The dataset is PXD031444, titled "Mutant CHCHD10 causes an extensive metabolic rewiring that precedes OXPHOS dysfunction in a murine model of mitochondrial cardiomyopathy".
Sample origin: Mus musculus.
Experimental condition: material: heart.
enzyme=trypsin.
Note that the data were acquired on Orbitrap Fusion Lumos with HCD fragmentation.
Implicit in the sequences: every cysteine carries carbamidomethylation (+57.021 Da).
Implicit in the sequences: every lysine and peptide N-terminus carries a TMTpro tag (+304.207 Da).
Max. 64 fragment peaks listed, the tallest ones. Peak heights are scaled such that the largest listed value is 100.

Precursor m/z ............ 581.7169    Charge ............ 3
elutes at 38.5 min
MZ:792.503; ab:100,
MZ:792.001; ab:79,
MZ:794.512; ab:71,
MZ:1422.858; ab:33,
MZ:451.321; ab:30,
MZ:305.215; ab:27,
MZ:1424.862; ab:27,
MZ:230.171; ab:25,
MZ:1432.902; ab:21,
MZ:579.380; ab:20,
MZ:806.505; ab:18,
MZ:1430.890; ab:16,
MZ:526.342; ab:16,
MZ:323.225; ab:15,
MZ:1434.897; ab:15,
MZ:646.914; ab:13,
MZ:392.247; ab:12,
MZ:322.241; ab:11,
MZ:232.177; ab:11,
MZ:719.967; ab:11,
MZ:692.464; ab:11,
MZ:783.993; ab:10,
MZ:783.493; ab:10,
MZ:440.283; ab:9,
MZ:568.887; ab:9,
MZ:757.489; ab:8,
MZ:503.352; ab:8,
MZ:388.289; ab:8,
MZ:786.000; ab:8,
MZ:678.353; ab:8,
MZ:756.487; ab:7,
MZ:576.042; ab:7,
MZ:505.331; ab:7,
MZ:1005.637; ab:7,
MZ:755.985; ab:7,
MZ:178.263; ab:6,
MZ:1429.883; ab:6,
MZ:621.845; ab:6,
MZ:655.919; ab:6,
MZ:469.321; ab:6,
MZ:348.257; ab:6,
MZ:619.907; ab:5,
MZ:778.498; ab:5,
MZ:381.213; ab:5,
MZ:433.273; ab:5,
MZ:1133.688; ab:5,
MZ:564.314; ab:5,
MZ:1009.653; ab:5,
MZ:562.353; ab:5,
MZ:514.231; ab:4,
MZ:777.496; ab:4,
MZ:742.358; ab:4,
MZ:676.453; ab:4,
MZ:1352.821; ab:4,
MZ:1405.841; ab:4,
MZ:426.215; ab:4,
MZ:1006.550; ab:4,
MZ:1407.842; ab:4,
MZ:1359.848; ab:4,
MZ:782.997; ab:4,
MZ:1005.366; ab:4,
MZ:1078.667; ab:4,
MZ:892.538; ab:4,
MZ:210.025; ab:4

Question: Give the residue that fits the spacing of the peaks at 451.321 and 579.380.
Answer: Difference 128.059, in line with glutamine (Q) (residue mass 128.059).

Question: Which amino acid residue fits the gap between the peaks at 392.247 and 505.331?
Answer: They sit 113.084 apart, and that matches leucine or isoleucine (L/I) (residue mass 113.084).

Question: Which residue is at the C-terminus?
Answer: It is lysine (K).

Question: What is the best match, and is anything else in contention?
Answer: {"SIKNIQK": "confident"}

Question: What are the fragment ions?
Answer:
451.32 → y1
305.22 → intact tag
579.38 → y2
806.51 → y4
526.34 → b4^2+
646.91 → b6^2+
392.25 → b1
692.46 → y3
576.04 → p-17^3+
505.33 → b2
469.32 → b3^2+
619.91 → y5^2+
562.35 → y2-17
676.45 → y6^2+